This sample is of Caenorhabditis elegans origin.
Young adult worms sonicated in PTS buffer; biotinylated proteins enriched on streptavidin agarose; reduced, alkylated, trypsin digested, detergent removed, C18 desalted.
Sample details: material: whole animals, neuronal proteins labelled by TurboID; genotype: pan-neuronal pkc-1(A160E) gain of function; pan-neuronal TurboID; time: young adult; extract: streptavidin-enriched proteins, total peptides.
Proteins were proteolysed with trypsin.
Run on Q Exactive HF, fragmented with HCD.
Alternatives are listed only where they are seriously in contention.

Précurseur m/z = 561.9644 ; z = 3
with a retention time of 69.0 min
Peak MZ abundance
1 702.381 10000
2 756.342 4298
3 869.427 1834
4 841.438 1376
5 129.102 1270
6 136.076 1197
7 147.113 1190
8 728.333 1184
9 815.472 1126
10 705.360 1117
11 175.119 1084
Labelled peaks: y1 (147.113), y8 (702.381), y9 (815.472), b8 (756.342), b9 (869.427), y1-H2O (129.102)
Call: DGRGAGQNIIPASTGAAK
Estimated confidence: tentative, 60%
Also possible: -
Measured neutral mass: 1682.871 Da